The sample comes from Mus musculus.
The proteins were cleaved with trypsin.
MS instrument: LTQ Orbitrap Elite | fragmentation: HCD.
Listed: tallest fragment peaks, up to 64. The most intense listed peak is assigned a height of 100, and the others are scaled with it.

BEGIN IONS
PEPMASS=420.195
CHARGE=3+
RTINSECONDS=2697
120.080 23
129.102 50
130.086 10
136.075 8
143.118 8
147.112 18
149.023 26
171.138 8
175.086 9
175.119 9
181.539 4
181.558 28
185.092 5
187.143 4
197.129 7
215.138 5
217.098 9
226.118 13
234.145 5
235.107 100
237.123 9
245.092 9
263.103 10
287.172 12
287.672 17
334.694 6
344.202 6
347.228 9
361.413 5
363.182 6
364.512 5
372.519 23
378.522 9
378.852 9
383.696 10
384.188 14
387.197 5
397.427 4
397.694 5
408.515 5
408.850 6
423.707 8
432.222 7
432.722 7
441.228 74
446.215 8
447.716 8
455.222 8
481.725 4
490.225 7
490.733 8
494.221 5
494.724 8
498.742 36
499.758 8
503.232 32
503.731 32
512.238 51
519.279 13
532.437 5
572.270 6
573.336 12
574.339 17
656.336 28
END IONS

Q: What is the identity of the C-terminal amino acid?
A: Lysine, i.e. K.

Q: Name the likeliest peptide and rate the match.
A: DFDPQHGDTVK (firm)

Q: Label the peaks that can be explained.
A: 235.107 is a2, 441.228 is y8++, 129.102 is y1-H2O, 498.742 is y9++, 656.336 is y6, 120.080 is imm(F), 147.112 is y1, 384.188 is y7-NH3++, 519.279 is y5, 226.118 is PQ internal, 263.103 is b2, 383.696 is y7-H2O++, 130.086 is y1-NH3, 245.092 is b2-H2O, 347.228 is y3, 432.722 is y8-H2O++ iso1, 490.225 is y9-NH3++, 432.222 is y8-H2O++, 572.270 is y10++

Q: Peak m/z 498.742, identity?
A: For m/z 498.742, the assignment is y9++: the last 9 residues (DPQHGDTVK), charge 2+.

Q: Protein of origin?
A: Tyrosine-protein kinase HCK (Hck, P08103), residues 184 to 194.

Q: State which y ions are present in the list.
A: y1, y3, y5, y6, y8, y9 and y10.

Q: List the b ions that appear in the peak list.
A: b2.